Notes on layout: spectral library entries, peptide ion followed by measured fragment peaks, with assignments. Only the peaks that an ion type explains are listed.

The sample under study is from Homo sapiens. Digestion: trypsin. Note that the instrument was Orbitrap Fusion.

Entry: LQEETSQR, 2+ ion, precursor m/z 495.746
112.086,3 = immonium R-17
175.119,15 = y1
225.124,11 = b2-17
242.151,19 = b2
286.151,5 = y2-17
390.210,12 = y3
430.202,17 = y7-18(2+)
487.236,7 = prec-17(2+)
491.260,21 = y4
620.304,29 = y5
731.336,8 = y6-18
749.346,100 = y6
860.381,20 = y7-17
877.411,9 = y7
Probability correct: 99%

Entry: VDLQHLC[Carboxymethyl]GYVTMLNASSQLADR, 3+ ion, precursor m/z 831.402
136.075,26 = immonium Y
175.119,38 = y1
183.113,12 = int. VT-18
186.089,8 = int. NA
201.124,11 = int. VT
228.136,16 = int. LN
233.096,9 = int. TM
290.147,15 = y2
361.185,19 = y3
474.275,12 = y4
544.255,12 = b9(2+)
593.310,16 = b5
635.306,41 = b11-18(2+)
644.310,21 = b11(2+)
689.363,41 = y6
776.393,88 = y7
847.428,61 = y8
944.440,22 = y9-17
961.475,100 = y9
1057.534,19 = y10-17
1074.555,25 = y10
1087.498,36 = b9
1186.575,19 = b10
1269.604,28 = b11-18
1287.603,14 = b11
Probability correct: 99%

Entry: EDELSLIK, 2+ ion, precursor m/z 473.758
129.102,44 = y1-18
130.086,38 = y1-17
147.113,80 = y1
173.128,11 = int. LS-28
183.114,9 = int. LS-18
201.124,26 = int. LS
217.082,11 = a2
227.066,44 = b2-18
242.186,17 = y2-18
245.077,13 = b2
260.197,56 = y2
296.197,17 = int. LSL-18
314.209,13 = int. LSL
356.110,33 = b3-18
373.284,19 = y3
460.315,100 = y4
556.231,8 = b5-18
573.398,32 = y5
684.433,18 = y6-18
702.443,28 = y6
817.471,10 = y7
Probability correct: 99%

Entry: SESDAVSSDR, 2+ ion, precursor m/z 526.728
175.119,35 = y1
189.087,73 = a2
199.072,15 = b2-18
217.082,65 = b2
377.175,12 = y3
464.211,71 = y4
563.283,50 = y5
634.321,36 = y6
749.349,31 = y7
836.379,100 = y8
Probability correct: 99%